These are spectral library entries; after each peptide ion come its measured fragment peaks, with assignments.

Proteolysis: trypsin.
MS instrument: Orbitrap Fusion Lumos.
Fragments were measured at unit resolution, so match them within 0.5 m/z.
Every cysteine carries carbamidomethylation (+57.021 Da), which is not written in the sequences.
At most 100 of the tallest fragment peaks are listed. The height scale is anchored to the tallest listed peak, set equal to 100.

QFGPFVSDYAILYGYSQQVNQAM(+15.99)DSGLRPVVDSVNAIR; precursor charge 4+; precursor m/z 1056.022
120.15 19 imm. F
136.07 100 imm. Y
169.17 12
175.11 27 y1
199.21 12
216.08 12
221.20 16
227.16 10
248.09 15 a2
262.15 13
268.22 10
276.17 16 b2
327.27 16
334.25 33
339.26 15
344.17 21
356.27 11
373.29 11
376.23 19
390.16 14
391.20 12
413.29 12
418.28 13
461.19 10
470.17 12
521.30 25
532.23 31
548.16 13
550.15 11
556.64 17
557.26 25
560.31 20
561.23 11
564.37 11
613.51 34 y11^2 or b11^2
614.29 16
624.51 12
630.38 10
631.34 15
643.33 15
659.35 62 y6
660.35 34 y6+i
663.37 12
669.56 10
670.46 11
674.34 10
676.25 17 b6
677.34 12
698.46 19
716.03 13
742.10 45 y14^2
743.11 16
746.44 11
788.47 14
789.35 11
799.68 23
802.62 12
861.43 12
867.70 15
868.66 14
873.47 15 y8
876.65 17
878.53 13 b8
879.47 11
908.71 26
909.64 15
912.37 15
913.34 16
940.50 11
962.50 11
967.64 11
972.89 29
981.52 15
997.77 33
998.58 29
999.48 14
1029.76 47 y19^2
1030.57 41
1041.10 15
1047.41 30
1048.15 14
1050.61 12
1069.53 12 y10
1070.57 14
1071.56 13
1076.63 11
1079.30 37 y20^2
1080.11 26
1095.45 13 b10-17
1111.23 23
1112.32 24
1113.41 20
1134.60 12
1135.56 13
1143.29 19 y21^2
1144.09 18
1175.33 10
1207.52 13
1225.59 19 y11 or b11
1226.53 11
Est. probability: 98%

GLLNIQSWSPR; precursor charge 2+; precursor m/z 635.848
110.08 8
120.17 14
128.14 5
129.20 10
130.15 5
136.10 9
143.08 37 a2
147.17 5
155.19 4
157.05 6
159.12 6 imm. W
171.13 29 b2
175.16 17 y1
183.20 14
185.11 12
187.17 4
199.16 6
200.22 17
201.22 7
211.14 9
212.13 4
213.27 6
223.14 4
227.14 5
228.16 36
229.12 5
239.30 11
240.16 6
245.16 5
251.16 4
255.27 7
272.24 23 y2
284.21 19 b3
285.19 7
292.10 4
295.21 12
296.22 8
301.16 4
324.30 5
325.32 4
329.47 5
338.50 4
341.18 12 y3-18
342.16 4
352.26 5
353.24 14
356.22 5
359.20 38 y3
369.29 4
370.31 5 a4
371.36 5
377.26 13
381.19 11 b4-17
398.24 18 b4
409.30 4
424.74 5
454.30 4
466.28 12
469.37 4
472.19 4
483.33 7 a5
484.28 4
492.27 5
494.37 9 y8^2 or b5-17
511.29 9 b5
545.29 21 y4
569.31 4
572.32 5
589.25 19
600.41 7
614.48 5
618.30 6
627.12 14 p-18^2
632.26 66 y5
633.24 5 y5+i
676.31 22
710.55 4
729.39 5
742.35 8 y6-18
743.35 11 y6-17
747.33 31
748.34 4
760.35 100 y6
761.41 10 y6+i
770.40 5
818.75 4
831.26 4
848.37 17
860.47 17
873.44 48 y7
874.48 4 y7+i
947.42 22
970.41 10
987.50 57 y8
988.52 6 y8+i
998.44 7
1046.52 20
1060.57 4
1100.53 13 y9
1111.57 5
Est. probability: 99%

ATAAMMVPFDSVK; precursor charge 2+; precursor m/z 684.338
104.06 11 imm. M
110.07 18
120.14 9 imm. F
129.17 14 y1-18
130.15 9
136.22 8
145.15 21 a2
147.17 15 y1
155.12 44 b2-18
156.19 6
173.15 29 b2
175.12 14
181.20 10
185.17 12
187.18 7
199.18 8
201.23 7
203.24 11
204.24 9
212.24 12
213.20 7
217.18 7
226.15 81 b3-18
227.19 20
228.22 7
229.21 11 y2-17
230.18 10
231.24 6
235.13 10
244.18 27 b3
245.21 12
246.16 9 y2
247.17 7
263.16 7
264.14 6
270.15 6
274.16 15
275.21 7
282.19 8
283.17 8
284.22 7
287.29 12 a4
288.21 7
297.26 8 b4-18
302.20 9
315.21 32 b4
316.21 10
329.23 7
333.24 14 y3
334.20 14
345.26 7
353.20 18
357.20 10
360.16 30
361.20 13
370.26 10
371.24 6
375.20 7
405.29 10
413.23 7
428.22 12 b5-18
429.24 20
430.17 13
433.29 6
446.25 12 b5
447.22 22
448.24 21 y4
449.27 7 y4+i
454.28 7
461.12 9
499.24 7
501.31 6
518.26 8
519.28 7
528.29 16
529.28 11
546.31 11
547.41 15
559.25 7 b6-18
631.35 9
674.45 7 y6-18
675.56 10 p-18^2
692.36 100 y6
693.35 100
694.36 10
697.47 7
791.45 23 y7
792.45 39
814.51 7
891.53 6
906.50 6
922.48 20 y8
923.48 37
924.45 6
1053.49 9 y9
1054.50 27
1068.59 6
1125.53 17
1156.63 7
1196.68 8
Est. probability: 99%

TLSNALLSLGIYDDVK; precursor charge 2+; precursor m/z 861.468
110.16 30
120.11 51
128.10 24
129.13 50 y1-18
130.15 29
136.15 50 imm. Y
147.08 35 y1
159.11 29
169.18 27
171.11 23
175.16 56
183.20 30
185.23 37
186.14 24
187.17 97 a2
197.14 29 b2-18
199.20 45
200.25 23
201.21 31
212.20 29
213.26 45
215.19 100 b2
227.22 50
228.20 28
229.26 23
242.09 22
243.17 34
245.15 29
246.20 33 y2
258.19 27
268.14 25
270.19 22
273.17 42
284.14 38 b3-18
286.16 53
295.28 23
298.25 24
299.23 22
300.17 24
302.23 26 b3
312.23 31
326.35 37
330.21 23
342.17 24
343.23 28 y3-18
353.17 31
354.22 28
355.23 32
357.23 27
358.20 25
371.25 45
372.22 30
381.18 23
386.17 32
388.20 23 a4
398.21 25 b4-18
399.26 64
401.17 26
424.21 22
452.22 32
454.29 27
456.19 24
467.25 27
469.24 45 b5-18
470.22 41
471.20 23
476.22 22 y4
484.28 48
486.22 25
487.26 51 b5
511.46 25
526.37 24
530.27 24
533.32 23
555.21 23
564.32 27
565.35 24
572.20 23
582.36 23 b6-18
583.39 23 b6-17
601.38 42
605.45 25
635.42 23
639.32 61 y5
669.37 23
677.31 24
748.45 27
764.35 25
805.48 26
809.40 65 y7
817.40 28
826.41 26
829.58 24
843.47 30
922.56 29 y8
1009.45 68 y9
1015.49 55
1102.54 37
1122.59 49 y10
1210.52 84
Est. probability: 99%